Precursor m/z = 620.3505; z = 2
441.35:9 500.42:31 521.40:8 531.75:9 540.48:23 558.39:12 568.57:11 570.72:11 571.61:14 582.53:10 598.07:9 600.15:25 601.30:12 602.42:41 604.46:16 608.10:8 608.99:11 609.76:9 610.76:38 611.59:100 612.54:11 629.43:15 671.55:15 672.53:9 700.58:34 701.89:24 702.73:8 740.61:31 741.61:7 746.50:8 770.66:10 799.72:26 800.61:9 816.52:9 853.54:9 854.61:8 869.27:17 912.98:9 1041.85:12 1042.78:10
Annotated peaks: y5 500.42; y6 629.43; y7 700.58; y8 799.72; y10 1041.85; y10 2+ 521.40; b4 441.35; b5 540.48; b7 740.61; b7 13C 741.61; y8 13C 800.61; y10 13C 1042.78
Putative peptide: VVEIVAEPGAQK [0.99]
Modifications: none; Bond coverage: 5 of 11; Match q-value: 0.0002; Residues the ladder does not order: E3-I4, P8-K12

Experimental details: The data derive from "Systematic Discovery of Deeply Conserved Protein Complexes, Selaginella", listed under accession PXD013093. The sample under study is from Selaginella moellendorffii. The sample: run type: fraction series; material: green tissue; extract: native protein extract, size exclusion chromatography; fraction: SEC fraction 06. Enzymatic digestion was performed using trypsin. Which instrument? Orbitrap Fusion Lumos. Expect fragment mass errors of up to 0.5 m/z.